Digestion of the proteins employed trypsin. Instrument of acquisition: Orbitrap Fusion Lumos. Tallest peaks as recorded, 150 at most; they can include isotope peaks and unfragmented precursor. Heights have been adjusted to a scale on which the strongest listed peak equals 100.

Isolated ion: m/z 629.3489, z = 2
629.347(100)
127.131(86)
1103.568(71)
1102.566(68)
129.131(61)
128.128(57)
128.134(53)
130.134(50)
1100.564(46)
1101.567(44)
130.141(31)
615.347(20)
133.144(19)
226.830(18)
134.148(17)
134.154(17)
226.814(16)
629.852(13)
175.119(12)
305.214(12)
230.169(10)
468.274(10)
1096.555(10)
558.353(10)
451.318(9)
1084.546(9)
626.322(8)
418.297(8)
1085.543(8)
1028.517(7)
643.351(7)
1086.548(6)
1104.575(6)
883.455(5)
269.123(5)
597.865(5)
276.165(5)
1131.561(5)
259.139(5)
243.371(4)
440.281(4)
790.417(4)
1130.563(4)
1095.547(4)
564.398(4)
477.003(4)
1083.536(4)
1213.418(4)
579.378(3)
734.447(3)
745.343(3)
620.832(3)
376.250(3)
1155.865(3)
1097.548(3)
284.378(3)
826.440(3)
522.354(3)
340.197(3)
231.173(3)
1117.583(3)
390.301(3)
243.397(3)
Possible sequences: {"[+304.2071]-YFPNGVTR": "secure, 99%"}
PTMs: a TMTpro tag on the N-terminus | Precursor error: -0.4 ppm | Bonds covered: 6 of 7 | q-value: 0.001 | Observed mass: 1256.683 Da | Stretches of unproven order: P3-N4
Annotated peaks:
  175.119 y1 +R
  276.165 y2 +T
  643.351 y6
  790.417 y7 +F
  468.274 b1 +[+304.2071]-Y
  615.347 b2 +F
  826.440 b4 +PN
  883.455 b5 +G
  259.139 y2-NH3
  626.322 y6-NH3
  440.281 a1
  620.832 precursor-NH3++
  629.347 precursor++
  305.214 intact tag
  127.131 reporter ion
  128.128 reporter ion
  128.134 reporter ion
  129.131 reporter ion
  130.134 reporter ion
  130.141 reporter ion
  133.144 reporter ion
  134.148 reporter ion
  134.154 reporter ion
  629.852 precursor++ iso1